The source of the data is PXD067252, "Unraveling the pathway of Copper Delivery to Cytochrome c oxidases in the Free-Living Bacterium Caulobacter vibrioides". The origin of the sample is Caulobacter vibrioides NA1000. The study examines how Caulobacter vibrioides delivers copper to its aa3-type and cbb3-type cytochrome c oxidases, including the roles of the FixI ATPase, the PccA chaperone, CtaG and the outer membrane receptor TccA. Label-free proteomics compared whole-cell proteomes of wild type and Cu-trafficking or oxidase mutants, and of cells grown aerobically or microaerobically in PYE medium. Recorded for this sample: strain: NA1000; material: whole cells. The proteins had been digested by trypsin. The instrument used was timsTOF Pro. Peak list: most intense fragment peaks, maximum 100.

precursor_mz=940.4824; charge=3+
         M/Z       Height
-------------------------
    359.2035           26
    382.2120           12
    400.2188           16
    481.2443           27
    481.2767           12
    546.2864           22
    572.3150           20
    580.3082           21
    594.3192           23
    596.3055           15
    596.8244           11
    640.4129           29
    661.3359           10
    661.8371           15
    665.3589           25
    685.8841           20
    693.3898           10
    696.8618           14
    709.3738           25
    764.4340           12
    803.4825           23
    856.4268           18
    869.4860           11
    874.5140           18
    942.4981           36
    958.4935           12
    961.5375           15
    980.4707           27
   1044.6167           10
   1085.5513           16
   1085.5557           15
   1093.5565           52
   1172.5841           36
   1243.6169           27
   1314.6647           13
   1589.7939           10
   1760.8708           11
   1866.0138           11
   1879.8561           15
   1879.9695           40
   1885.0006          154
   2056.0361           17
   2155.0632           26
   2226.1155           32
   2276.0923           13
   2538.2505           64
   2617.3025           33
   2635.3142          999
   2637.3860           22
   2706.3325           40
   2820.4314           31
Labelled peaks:
y3	359.2035
y5	572.3150
y6	709.3738
y7	856.4268
y10	1085.5513
y11	1172.5841
y12	1243.6169
y13	1314.6647
y20	2056.0361
y21	2155.0632
y22	2226.1155
y25	2538.2505
y26	2635.3142
y27	2706.3325
b6	594.3192
b7	665.3589
b8	764.4340
y26-H2O	2617.3025
internal PPSQAV	580.3082
Top hit: LAPPSQAVIDGDLVEAASGATFHNVSPR (0.99)
Mods: none; Molecular formula: C123H195N35O41; Precursor mass error: +0.1 ppm; Share of listed intensity explained: 66%; Backbone bonds with an ion: 14 of 27; Taxon: Caulobacter vibrioides